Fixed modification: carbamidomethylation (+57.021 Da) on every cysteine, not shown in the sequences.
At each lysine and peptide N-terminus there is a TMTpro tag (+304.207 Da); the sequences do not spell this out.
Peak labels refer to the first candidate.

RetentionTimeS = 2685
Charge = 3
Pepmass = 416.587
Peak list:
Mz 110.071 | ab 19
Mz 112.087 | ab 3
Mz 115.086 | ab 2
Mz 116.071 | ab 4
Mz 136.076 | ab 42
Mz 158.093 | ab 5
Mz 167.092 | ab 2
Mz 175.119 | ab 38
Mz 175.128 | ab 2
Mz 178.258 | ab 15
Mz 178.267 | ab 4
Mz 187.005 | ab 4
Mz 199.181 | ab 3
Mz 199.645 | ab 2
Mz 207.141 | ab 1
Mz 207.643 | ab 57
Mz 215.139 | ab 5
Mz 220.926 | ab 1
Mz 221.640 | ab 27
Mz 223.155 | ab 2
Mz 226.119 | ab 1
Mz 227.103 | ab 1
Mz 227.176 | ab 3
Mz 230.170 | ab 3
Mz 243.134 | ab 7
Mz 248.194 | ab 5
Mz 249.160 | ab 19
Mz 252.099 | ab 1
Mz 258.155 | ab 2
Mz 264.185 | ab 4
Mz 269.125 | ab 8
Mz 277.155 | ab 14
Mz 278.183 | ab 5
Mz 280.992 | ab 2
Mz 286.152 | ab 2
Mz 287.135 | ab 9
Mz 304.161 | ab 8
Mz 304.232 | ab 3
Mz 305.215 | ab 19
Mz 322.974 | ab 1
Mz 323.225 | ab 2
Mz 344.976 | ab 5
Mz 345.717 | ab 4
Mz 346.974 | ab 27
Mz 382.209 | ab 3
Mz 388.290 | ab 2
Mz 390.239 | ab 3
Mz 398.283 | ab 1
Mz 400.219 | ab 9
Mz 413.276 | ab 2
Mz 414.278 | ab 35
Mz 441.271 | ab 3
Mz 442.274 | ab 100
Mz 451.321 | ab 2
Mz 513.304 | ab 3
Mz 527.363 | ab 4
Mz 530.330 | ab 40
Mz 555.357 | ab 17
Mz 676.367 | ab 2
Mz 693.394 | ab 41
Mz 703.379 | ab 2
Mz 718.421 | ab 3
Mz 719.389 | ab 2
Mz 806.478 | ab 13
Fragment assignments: b(1) at 442.274, imm(Y) at 136.076, y(5) at 693.394, y(4) at 530.330, y(1) at 175.119, a(1) at 414.278, b(1)++ at 221.640, imm(H) at 110.071, tag ion at 305.215, internal-LY-CO at 249.160, b(2) at 555.357, internal-LY at 277.155, y(6) at 806.478, y(2)-NH3 at 287.135, y(3)-NH3 at 400.219, y(2) at 304.161, internal-LE at 243.134, internal-LE-CO at 215.139, y(1)-NH3 at 158.093, b(2)++ at 278.183, a(2) at 527.363, internal-IL at 227.176, internal-IL-CO at 199.181, y(4)-NH3 at 513.304, imm(R-NH3) at 112.087, b(3) at 718.421, internal-LYI at 390.239, y(2)-H2O at 286.152, y(5)-NH3 at 676.367
Interpretation: HLYILER
Probability correct: 99%
Calculated monoisotopic mass: 1246.7358 Da
Share of listed intensity explained: 73%
Bonds covered: 5 of 6
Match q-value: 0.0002
Protein: [F-actin]-monooxygenase MICAL1 (Mical1, Q8VDP3)
Location: 689-695
Neutral mass: 1246.739 Da
Order not fixed by the main ion series: none

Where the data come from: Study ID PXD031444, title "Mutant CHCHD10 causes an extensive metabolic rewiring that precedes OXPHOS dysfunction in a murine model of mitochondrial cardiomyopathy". The material is from Mus musculus. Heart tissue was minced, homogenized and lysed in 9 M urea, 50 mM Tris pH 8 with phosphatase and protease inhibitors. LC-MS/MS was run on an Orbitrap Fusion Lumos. Sample conditions: material: heart. Digestion of the proteins employed trypsin. Spectra were recorded on Orbitrap Fusion Lumos using HCD fragmentation.